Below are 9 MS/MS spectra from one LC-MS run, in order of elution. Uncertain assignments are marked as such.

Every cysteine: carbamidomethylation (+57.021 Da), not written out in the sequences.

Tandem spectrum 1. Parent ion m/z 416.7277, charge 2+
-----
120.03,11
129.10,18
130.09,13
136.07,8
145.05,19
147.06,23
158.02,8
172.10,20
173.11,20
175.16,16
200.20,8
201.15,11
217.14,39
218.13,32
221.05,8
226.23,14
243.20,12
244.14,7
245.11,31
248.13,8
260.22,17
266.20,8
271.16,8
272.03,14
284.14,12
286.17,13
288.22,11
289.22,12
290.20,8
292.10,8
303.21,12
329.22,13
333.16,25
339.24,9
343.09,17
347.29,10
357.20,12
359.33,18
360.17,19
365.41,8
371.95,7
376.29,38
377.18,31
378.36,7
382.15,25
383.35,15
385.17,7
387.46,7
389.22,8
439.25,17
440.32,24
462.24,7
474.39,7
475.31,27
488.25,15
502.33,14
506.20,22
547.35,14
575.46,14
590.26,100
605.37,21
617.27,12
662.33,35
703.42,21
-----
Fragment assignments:
y4: 376.29
y5++: 245.11
y1: 147.06
y7: 703.42
y1-H2O: 129.10
b4-H2O: 439.25
y3: 289.22
a2 or y2-NH3: 201.15
y3-H2O: 271.16
y2-H2O: 200.20
Ranked matches:
1. EVDISAAK (probable)
Cleavages seen: 5 of 7 | Neutral mass: 831.441 Da

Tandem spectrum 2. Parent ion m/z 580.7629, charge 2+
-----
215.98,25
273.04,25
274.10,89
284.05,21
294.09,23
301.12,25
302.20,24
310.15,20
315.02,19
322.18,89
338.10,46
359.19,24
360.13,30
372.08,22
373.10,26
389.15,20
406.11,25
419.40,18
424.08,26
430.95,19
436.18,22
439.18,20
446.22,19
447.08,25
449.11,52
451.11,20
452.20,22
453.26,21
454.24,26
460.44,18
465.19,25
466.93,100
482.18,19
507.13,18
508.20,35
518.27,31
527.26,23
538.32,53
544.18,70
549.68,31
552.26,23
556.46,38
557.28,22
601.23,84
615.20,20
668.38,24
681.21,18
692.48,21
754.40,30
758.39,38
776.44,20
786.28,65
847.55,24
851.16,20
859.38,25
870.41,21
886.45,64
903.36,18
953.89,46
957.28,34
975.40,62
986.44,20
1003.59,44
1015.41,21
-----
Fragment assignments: no assignments
Ranked matches: none found
Neutral mass: 1159.511 Da

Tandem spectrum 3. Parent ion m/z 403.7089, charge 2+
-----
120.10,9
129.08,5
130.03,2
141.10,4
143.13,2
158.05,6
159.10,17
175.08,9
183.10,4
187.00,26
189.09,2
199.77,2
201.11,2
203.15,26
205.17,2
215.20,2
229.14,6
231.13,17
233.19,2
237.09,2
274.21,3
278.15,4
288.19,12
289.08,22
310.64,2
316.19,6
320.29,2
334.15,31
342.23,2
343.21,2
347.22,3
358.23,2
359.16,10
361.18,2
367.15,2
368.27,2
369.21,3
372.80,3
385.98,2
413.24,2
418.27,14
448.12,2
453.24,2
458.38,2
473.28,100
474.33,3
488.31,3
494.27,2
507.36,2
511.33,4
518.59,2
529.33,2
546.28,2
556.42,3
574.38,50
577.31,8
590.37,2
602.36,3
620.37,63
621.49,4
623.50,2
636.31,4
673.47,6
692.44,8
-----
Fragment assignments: no assignments
Ranked matches: unknown
Neutral mass: 805.403 Da

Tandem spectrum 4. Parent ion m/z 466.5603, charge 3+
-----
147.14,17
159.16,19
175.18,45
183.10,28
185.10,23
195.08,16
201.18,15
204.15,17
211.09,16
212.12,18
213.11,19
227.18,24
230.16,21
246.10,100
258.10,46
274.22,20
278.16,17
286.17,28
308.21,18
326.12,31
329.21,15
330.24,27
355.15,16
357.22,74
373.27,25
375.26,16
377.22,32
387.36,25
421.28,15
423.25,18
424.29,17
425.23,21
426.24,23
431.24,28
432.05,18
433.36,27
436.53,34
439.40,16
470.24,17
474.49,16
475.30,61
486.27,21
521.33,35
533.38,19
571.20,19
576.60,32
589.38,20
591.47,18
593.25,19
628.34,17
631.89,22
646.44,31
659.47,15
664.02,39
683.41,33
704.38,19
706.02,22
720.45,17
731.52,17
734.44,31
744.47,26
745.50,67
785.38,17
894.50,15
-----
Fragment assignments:
y2: 246.10
b4: 357.22
y4: 475.30
b3: 258.10
y1: 175.18
y12++: 664.02
y9++: 521.33
y7++: 436.53
b11++: 576.60
y6: 734.44
a3: 230.16
b5: 470.24
a4: 329.21
Ranked matches:
1. AGEVIGHCVNDAR (probable)
Cleavages seen: 9 of 12 | Neutral mass: 1396.659 Da

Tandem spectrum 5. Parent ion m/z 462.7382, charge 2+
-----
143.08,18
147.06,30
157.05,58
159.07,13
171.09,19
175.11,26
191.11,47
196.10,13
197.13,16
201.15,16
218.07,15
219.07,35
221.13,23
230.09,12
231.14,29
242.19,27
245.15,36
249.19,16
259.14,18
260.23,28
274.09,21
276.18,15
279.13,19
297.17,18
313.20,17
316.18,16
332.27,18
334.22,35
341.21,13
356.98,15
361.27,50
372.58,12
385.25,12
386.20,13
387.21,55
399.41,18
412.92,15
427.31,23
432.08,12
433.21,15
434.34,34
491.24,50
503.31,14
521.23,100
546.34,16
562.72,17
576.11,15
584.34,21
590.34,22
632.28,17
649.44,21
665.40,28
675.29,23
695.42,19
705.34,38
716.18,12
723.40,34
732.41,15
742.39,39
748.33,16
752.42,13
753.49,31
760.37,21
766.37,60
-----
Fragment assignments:
y4: 521.23
b3-NH3: 387.21
y3: 361.27
y1: 147.06
b5: 665.40
y2: 260.23
y2-H2O: 242.19
y5: 649.44
b6-H2O: 760.37
b2-NH3: 259.14
b2: 276.18
b3-H2O: 386.20
Ranked matches:
1. QFQCTLK (probable)
Cleavages seen: 5 of 6 | Neutral mass: 923.462 Da

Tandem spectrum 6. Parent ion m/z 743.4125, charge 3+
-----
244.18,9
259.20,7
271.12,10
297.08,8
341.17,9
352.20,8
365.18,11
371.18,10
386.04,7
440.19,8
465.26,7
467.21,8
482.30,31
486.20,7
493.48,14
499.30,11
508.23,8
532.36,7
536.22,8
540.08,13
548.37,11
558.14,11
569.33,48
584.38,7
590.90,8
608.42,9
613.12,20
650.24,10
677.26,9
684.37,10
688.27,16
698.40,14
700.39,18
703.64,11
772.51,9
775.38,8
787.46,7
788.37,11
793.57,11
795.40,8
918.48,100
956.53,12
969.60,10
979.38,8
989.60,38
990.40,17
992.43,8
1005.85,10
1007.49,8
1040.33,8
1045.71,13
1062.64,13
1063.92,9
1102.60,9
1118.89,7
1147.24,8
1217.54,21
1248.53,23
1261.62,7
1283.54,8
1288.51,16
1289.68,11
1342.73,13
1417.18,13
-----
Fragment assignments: no assignments
Ranked matches: not identified
Neutral mass: 2227.216 Da

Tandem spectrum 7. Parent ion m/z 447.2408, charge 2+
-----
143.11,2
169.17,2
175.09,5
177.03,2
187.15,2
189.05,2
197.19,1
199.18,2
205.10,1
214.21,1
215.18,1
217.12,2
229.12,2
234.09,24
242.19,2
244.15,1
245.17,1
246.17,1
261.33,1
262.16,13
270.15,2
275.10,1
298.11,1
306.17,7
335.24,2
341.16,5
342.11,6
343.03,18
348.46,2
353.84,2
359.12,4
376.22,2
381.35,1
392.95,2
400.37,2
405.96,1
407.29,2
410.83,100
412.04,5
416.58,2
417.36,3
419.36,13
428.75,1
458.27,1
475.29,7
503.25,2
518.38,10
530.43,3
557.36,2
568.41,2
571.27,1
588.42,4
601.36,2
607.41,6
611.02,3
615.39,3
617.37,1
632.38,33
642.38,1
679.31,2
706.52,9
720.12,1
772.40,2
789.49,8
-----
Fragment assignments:
y5: 632.38
a2: 234.09
y3: 419.36
b2: 262.16
y4: 518.38
y2: 306.17
b4: 475.29
y1: 175.09
b3-NH3: 359.12
b5: 588.42
y5-NH3: 615.39
b3: 376.22
Ranked matches:
1. NFNVIMR (probable)
Cleavages seen: 5 of 6 | Neutral mass: 892.467 Da

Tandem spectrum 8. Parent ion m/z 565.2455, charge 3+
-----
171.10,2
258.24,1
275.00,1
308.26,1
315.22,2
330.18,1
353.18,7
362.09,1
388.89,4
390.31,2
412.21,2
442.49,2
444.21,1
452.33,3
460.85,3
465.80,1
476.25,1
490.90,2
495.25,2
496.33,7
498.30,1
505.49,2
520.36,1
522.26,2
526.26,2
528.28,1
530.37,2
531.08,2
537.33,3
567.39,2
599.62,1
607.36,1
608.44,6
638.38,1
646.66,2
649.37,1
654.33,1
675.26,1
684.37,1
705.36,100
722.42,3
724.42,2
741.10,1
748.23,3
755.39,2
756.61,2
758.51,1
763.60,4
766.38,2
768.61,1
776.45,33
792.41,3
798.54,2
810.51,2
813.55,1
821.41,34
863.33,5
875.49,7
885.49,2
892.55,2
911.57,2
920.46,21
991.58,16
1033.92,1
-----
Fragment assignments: no assignments
Ranked matches: unidentified
Neutral mass: 1692.715 Da

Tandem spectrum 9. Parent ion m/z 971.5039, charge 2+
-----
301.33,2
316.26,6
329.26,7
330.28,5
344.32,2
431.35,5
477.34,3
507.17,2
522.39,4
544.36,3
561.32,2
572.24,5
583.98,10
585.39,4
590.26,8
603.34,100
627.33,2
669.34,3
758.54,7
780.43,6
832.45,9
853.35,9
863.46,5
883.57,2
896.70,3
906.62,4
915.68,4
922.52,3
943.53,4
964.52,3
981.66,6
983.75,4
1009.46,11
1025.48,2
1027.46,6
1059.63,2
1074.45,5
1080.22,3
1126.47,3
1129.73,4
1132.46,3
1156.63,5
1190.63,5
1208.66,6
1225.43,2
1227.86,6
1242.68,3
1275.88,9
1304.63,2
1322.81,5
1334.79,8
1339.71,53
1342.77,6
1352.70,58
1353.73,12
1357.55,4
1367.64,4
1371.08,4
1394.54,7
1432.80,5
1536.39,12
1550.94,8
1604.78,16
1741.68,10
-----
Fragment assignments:
y5: 603.34
y11: 1352.70
b11: 1339.71
b14: 1604.78
y11 isotope: 1353.73
y8: 1009.46
y7-NH3 or y14-H2O++: 832.45
b5: 590.26
a7: 758.54
b5-H2O: 572.24
y9: 1156.63
y5-H2O: 585.39
b4: 477.34
b6-H2O: 669.34
b3-H2O: 344.32
Ranked matches:
1. FLTDLPVFCFVPPAYR (probable)
Cleavages seen: 6 of 15 | Neutral mass: 1940.993 Da

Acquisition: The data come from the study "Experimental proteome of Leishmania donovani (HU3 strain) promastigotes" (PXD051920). The sample is from Leishmania donovani. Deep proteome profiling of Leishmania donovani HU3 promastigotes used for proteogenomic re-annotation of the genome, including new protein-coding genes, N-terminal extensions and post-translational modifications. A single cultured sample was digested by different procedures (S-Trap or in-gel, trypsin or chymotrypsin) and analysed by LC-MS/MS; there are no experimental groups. Sample conditions: strain: HU3; material: promastigote cells; time: mid-logarithmic growth phase; medium: RPMI with 10% fetal bovine serum and hemin. Proteolysis: trypsin. Instrument used: LTQ Orbitrap Velos. MS2 resolution: low (0.5 m/z tolerance).